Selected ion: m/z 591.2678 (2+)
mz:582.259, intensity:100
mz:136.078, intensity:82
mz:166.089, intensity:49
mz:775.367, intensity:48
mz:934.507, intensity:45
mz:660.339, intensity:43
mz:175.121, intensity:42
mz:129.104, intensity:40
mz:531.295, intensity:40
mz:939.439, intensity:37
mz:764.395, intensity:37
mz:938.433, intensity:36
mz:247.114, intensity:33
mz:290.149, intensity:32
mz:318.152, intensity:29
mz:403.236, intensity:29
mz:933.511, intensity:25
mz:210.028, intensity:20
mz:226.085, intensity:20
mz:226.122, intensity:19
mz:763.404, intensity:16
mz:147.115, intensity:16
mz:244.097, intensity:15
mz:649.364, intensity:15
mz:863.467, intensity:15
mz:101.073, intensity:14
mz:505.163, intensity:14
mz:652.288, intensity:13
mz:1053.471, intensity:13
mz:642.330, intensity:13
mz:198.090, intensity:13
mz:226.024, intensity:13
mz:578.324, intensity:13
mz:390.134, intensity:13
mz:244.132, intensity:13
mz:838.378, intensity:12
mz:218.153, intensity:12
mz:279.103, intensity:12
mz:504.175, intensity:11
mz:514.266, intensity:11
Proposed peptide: QDYDEQIDR
Assignment confidence: 0.99
Lower-ranked matches: none
Molecular formula: C48H72N14O21
Monoisotopic mass: 1180.4996 Da
Cleavages seen: 8 of 8
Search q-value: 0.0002
Protein match: UvrABC system protein C (uvrC, A0A9Q3SVY8)
Organism: Leuconostoc gasicomitatum
Residues the ladder does not order: none
Annotation: 175.121 y1 | 290.149 y2 | 403.236 y3 | 531.295 y4 | 660.339 y5 | 775.367 y6 | 938.433 y7 | 1053.471 y8 | 244.097 b2 | 514.266 y4-NH3 | 642.330 y5-H2O | 226.085 b2-H2O | 390.134 b3-NH3 | 504.175 b4-H2O | 505.163 b4-NH3 | 101.073 a1 | 582.259 prec-H2O++ | 279.103 internal DY | 136.078 imm. Y | 939.439 y7 iso1
Probable second peptide in the scan: VM(ox)AVNAGSSSLK (2+), giving 147.115 y1 | 247.114 b2 | 318.152 b3 | 578.324 y6 | 649.364 y7 | 763.404 y8 | 933.511 y10

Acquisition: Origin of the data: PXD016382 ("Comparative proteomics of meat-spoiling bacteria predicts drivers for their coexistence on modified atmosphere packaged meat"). Peptides were generated by digestion with trypsin. Tandem mass spectra were obtained on Q Exactive HF-X by means of HCD fragmentation.